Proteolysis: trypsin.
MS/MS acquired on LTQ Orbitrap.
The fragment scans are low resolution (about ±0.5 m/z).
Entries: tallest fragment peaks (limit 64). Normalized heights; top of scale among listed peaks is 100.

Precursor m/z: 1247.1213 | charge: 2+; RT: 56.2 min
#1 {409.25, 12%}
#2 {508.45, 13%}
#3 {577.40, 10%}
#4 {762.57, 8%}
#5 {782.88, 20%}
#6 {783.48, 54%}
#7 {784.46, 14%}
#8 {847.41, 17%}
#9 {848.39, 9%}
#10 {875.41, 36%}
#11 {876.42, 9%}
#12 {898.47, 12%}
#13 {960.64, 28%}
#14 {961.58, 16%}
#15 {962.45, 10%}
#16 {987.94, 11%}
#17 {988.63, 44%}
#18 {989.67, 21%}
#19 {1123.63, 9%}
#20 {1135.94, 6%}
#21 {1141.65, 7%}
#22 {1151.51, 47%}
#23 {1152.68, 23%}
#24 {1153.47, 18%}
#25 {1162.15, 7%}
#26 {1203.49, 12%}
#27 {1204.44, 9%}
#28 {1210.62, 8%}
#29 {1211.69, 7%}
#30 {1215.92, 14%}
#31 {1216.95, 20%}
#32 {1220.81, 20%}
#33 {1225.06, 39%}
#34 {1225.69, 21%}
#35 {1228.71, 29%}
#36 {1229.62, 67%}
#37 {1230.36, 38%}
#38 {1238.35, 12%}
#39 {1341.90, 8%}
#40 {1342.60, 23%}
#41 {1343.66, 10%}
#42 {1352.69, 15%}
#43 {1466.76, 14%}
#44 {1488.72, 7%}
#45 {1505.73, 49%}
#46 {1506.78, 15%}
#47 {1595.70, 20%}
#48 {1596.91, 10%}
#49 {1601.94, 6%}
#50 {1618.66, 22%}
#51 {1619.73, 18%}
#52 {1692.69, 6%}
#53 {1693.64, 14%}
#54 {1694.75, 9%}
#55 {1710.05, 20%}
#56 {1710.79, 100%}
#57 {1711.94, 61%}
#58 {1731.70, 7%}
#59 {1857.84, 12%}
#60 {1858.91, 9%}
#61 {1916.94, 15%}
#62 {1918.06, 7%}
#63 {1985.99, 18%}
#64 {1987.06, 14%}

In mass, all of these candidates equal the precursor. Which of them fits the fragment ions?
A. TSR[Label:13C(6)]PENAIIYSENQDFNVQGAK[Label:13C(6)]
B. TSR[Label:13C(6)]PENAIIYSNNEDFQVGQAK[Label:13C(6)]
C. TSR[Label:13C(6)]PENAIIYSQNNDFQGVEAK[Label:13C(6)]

Answer: B (TSR[Label:13C(6)]PENAIIYSNNEDFQVGQAK[Label:13C(6)]).

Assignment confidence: near certain
Ions assigned:
1710.79  b15
1711.94  b15 iso1
783.48  y7
1505.73  y13
1151.51  b10
988.63  b9
875.41  b8
960.64  a9
1342.60  y12
1152.68  b10 iso1
1618.66  y14
989.67  b9 iso1
1595.70  b14
1985.99  b17
1619.73  y14 iso1
847.41  a8
1352.69  b12
1506.78  y13 iso1
1916.94  y17
1693.64  b15-NH3
784.46  y7 iso1
1987.06  b17 iso1
1466.76  b13
508.45  y5
898.47  y8
1238.35  precursor-H2O(2+)
409.25  y4
1857.84  b16
1343.66  y12 iso1
577.40  b5
1123.63  a10
1858.91  b16 iso1
1694.75  b15-NH3 iso1
876.42  b8 iso1
1210.62  a11
762.57  b7
1162.15  b21-H2O(2+)
1141.65  y10
1731.70  y15
1918.06  y17 iso1
1488.72  y13-NH3
1601.94  y14-NH3
1692.69  b15-H2O
1135.94  b20(2+)